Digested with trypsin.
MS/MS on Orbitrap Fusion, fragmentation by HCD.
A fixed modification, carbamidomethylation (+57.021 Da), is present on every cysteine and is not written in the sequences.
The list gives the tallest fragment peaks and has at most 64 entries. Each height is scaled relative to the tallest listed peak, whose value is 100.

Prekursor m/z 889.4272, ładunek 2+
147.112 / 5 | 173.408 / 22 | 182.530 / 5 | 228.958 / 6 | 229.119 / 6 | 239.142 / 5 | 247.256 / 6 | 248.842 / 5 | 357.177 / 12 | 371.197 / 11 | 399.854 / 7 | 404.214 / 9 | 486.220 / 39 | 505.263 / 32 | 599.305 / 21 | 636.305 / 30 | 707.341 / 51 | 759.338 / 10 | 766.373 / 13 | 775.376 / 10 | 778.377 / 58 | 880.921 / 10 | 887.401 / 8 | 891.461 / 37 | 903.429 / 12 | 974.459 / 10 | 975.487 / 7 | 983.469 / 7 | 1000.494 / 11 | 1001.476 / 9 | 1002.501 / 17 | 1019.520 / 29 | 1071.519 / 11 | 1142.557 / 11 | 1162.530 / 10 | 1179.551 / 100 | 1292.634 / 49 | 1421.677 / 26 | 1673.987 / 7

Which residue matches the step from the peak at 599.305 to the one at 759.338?
The difference is 160.033, which corresponds to cysteine (C) with carbamidomethylation, residue mass 160.031.

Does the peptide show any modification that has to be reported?
No, none.

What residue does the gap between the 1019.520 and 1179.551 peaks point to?
gap=160.031; residue=cysteine (C) with carbamidomethylation; residue mass=160.031

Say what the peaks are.
147.11 = y1+; 229.12 = b2+; 357.18 = b3+; 404.21 = y3+; 486.22 = b4+; 505.26 = y4+; 599.31 = b5+; 636.31 = y5+; 707.34 = y6+; 759.34 = b6+; 766.37 = y13-H2O++; 775.38 = y13++; 778.38 = y7+; 880.92 = precursor-NH3++; 887.40 = b7+; 891.46 = y8+; 1002.50 = y9-NH3+; 1019.52 = y9+; 1071.52 = b9+; 1142.56 = b10+; 1162.53 = y10-NH3+; 1179.55 = y10+; 1292.63 = y11+; 1421.68 = y12+

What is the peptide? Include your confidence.
LDQELCQLAAMTEQK (prob. 99%)

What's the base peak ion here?
m/z 1179.551 represents y10+, namely the last 10 residues (CQLAAMTEQK), charge 1+.